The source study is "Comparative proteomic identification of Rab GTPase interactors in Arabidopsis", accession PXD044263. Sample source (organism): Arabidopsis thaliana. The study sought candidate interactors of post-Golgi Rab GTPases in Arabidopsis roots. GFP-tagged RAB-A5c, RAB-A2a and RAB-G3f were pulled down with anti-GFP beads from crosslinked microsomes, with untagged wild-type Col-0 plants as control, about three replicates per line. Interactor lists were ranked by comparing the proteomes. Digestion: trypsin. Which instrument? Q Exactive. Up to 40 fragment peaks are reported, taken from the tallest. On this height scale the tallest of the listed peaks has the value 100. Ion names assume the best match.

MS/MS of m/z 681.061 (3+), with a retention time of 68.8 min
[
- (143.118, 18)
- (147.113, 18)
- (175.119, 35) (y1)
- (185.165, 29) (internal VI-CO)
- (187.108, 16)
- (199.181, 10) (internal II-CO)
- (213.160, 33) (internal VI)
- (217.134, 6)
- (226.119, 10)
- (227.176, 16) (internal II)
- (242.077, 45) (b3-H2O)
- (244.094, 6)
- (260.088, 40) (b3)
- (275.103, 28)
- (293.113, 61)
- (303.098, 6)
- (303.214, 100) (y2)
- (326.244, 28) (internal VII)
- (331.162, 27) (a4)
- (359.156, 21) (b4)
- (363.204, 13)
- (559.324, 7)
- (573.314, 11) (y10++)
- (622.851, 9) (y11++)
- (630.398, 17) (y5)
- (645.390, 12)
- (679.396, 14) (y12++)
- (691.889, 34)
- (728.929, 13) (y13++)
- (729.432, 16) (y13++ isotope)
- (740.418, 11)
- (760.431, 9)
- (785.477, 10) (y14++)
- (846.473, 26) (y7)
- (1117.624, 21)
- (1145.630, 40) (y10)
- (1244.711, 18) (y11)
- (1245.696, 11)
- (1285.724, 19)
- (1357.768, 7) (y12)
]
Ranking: {"GSDVIIVLVGNKTDLVDKR": "99%"}
Chemical formula: C89H157N25O29
Calculated mass: 2040.1579 Da
Bonds covered: 11 of 18
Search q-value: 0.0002
Neutral mass: 2040.161 Da
Stretches of unproven order: G1-D3, G10-K12, T13-D14, L15-D17